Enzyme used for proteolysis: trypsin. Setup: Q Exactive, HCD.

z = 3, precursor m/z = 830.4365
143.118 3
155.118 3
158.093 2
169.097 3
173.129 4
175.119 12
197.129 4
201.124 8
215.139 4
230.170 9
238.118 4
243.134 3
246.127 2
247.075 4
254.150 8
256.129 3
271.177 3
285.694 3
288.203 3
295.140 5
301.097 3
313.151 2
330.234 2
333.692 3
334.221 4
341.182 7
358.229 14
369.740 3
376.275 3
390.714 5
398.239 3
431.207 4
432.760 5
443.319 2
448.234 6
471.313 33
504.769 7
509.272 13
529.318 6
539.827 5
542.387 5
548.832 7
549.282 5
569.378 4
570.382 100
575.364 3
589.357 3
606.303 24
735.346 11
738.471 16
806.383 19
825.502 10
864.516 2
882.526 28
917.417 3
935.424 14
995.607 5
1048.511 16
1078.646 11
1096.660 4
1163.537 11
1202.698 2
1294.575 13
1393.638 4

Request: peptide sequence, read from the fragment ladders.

Since the precursor at m/z 830.4365 has charge 3+, its neutral mass is 2488.288 Da.

y series, C-terminal residue first, counted from water plus a proton (19.018):
y1 175.119: +156.101 = R
y2 288.203: +113.084 = L/I
y3 448.234: +160.031 = C(+57.02)
y4 549.282: +101.048 = T
y5 606.303: +57.021 = G
y6 735.346: +129.043 = E
y7 806.383: +71.037 = A
y8 935.424: +129.041 = E
y9 1048.511: +113.087 = L/I
y10 1163.537: +115.026 = D
y11 1294.575: +131.038 = M
y12 1393.638: +99.063 = V
What is left from the last y ion to MH+: 1095.66 = residues left unassigned

b ladder (N-terminus first), start = proton (1.007):
b1 358.229: +357.222 = Q with the terminal +229.16
b2 471.313: +113.084 = L/I
b3 570.382: +99.069 = V
b5 738.471: +168.089 = a gap that could be A + P
b6 825.502: +87.031 = S
b7 882.526: +57.024 = G
b8 995.607: +113.081 = L/I
b9 1096.660: +101.053 = T

Combined: (+229.16)-QLV[168.089 Da]SGLTVMDLEAEGTC(+57.02)LR. These steps give only the mass of each gap. Leu and Ile weigh the same, so both are written L.

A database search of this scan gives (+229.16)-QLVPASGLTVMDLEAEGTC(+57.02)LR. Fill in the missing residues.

The gap of 168.089 is PA, calculated 168.090.
The peptide's calculated mass is 2488.287 Da.

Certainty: 99%
Peak identities: 158.093 -> y1-NH3, 169.097 -> internal PA, 173.129 -> internal TV-CO, 175.119 -> y1, 197.129 -> internal VP, 201.124 -> internal TV, 215.139 -> internal LT, 230.170 -> whole tag, 238.118 -> internal PAS-H2O, 243.134 -> internal LE, 247.075 -> internal MD, 256.129 -> internal PAS, 271.177 -> y2-NH3, 288.203 -> y2, 295.140 -> y5-NH3++, 313.151 -> internal PASG, 330.234 -> a1, 358.229 -> b1, 431.207 -> y3-NH3, 443.319 -> a2, 448.234 -> y3, 471.313 -> b2, 542.387 -> a3, 549.282 -> y4, 570.382 -> b3, 606.303 -> y5, 735.346 -> y6, 738.471 -> b5, 806.383 -> y7, 825.502 -> b6, 864.516 -> b7-H2O, 882.526 -> b7, 917.417 -> y8-H2O, 935.424 -> y8, 995.607 -> b8, 1048.511 -> y9, 1078.646 -> b9-H2O, 1096.660 -> b9, 1163.537 -> y10, 1294.575 -> y11, 1393.638 -> y12